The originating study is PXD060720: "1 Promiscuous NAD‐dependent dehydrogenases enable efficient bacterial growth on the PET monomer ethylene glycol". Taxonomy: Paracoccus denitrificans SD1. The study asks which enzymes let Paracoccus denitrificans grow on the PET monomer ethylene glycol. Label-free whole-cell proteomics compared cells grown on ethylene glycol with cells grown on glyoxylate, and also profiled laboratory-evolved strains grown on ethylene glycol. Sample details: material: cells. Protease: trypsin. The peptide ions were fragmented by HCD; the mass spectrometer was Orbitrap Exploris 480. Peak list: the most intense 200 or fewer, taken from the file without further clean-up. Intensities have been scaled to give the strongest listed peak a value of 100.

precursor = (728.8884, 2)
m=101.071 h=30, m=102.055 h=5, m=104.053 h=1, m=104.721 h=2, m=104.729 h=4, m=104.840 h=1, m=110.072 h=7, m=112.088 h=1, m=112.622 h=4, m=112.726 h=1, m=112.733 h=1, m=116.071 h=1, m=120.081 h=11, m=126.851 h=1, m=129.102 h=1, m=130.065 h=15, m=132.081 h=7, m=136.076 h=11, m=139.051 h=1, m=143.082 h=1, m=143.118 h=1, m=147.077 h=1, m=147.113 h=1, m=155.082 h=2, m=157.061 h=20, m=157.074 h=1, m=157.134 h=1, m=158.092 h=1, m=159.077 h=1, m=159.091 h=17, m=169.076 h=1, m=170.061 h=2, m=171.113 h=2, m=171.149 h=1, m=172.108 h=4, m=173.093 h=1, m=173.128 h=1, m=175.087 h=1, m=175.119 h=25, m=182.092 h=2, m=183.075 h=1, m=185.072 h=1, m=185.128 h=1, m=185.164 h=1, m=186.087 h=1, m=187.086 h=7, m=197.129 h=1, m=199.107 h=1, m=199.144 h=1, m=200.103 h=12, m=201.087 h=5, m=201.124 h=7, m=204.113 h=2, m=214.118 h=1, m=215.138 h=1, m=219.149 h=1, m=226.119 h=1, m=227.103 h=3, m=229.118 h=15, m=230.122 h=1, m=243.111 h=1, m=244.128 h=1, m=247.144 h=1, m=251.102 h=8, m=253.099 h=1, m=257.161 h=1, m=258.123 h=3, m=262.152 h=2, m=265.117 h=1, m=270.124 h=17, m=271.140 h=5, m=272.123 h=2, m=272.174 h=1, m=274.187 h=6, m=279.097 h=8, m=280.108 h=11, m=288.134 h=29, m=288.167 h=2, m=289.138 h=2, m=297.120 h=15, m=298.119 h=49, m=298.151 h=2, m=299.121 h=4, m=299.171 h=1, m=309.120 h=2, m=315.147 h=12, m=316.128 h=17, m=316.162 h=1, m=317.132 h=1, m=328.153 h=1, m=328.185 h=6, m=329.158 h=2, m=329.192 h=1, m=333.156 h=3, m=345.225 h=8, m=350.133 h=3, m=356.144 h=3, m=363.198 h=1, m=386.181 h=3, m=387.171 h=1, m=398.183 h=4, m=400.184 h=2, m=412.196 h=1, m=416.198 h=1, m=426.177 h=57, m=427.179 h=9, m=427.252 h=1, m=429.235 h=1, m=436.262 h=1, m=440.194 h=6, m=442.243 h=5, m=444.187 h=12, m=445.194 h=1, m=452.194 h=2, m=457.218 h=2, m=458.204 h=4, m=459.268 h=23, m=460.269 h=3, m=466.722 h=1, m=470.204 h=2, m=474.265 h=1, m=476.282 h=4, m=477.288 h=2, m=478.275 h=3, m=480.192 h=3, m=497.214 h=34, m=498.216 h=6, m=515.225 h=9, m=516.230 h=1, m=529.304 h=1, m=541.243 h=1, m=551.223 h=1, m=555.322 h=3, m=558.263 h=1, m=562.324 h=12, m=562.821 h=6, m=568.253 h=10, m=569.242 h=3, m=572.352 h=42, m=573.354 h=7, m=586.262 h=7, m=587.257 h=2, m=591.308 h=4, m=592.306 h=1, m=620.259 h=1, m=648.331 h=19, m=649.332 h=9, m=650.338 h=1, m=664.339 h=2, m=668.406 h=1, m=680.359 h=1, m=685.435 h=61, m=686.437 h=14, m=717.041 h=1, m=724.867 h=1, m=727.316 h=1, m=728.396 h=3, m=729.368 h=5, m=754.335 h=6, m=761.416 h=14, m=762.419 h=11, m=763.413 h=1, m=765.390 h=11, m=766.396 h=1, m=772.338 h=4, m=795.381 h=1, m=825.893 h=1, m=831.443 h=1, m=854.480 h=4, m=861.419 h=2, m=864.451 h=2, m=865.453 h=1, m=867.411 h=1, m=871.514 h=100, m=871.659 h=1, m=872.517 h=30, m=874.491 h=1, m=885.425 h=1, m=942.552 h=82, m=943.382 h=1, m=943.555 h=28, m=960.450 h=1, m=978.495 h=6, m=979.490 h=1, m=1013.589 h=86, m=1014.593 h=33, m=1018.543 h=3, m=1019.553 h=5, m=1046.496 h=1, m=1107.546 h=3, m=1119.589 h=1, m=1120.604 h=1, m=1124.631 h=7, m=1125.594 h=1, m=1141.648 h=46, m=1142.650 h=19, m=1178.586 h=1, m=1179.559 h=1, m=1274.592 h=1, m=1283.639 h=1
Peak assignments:
- 175.12: y1 +R
- 274.19: y2 +V
- 345.23: y3 +A
- 459.27: y4 +N
- 572.35: y5 +L
- 685.44: y6 +L
- 871.51: y7 +W
- 436.26: y7²⁺
- 942.55: y8 +A
- 1013.59: y9 +A
- 1141.65: y10 +Q
- 316.13: b2 +EW
- 444.19: b3 +Q
- 515.23: b4 +A
- 586.26: b5 +A
- 772.34: b6 +W
- 885.43: b7 +L
- 158.09: y1-NH3
- 257.16: y2-NH3
- 442.24: y4-NH3
- 555.32: y5-NH3
- 668.41: y6-NH3
- 854.48: y7-NH3
- 1124.63: y10-NH3
- 298.12: b2-H2O
- 426.18: b3-H2O
- 497.21: b4-H2O
- 568.25: b5-H2O
- 754.34: b6-H2O
- 867.41: b7-H2O
- 102.06: a1
- 288.13: a2
- 143.08: internal-AA
- 143.12: internal-AV-CO
- 171.11: internal-AV
- 172.11: internal-QA-CO
- 186.09: internal-NA
- 200.10: internal-QA
- 258.12: internal-AW
- 271.14: internal-QAA
- 299.17: internal-LNA
- 315.15: internal-WQ
- 386.18: internal-WQA
- 457.22: internal-WQAA
- 101.07: immonium Q
- 112.09: immonium R-NH3
- 159.09: immonium W
- 289.14: a2 iso1
- 299.12: b2-H2O iso1
- 317.13: b2 iso1
- 427.18: b3-H2O iso1
- 445.19: b3 iso1
- 460.27: y4 iso1
- 498.22: b4-H2O iso1
- 516.23: b4 iso1
- 573.35: y5 iso1
- 686.44: y6 iso1
- 872.52: y7 iso1
- 943.56: y8 iso1
- 1014.59: y9 iso1
- 1142.65: y10 iso1
Assignment: EWQAAWLLNAVR (confidence 0.99)
PTMs: none
Elemental formula: C68H101N19O17
Monoisotopic mass: 1455.7623 Da
Share of listed intensity explained: 69%
Backbone bonds with an ion: 10 of 11
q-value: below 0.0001
Measured neutral mass: 1455.762 Da
Order taken from the database: E1-W2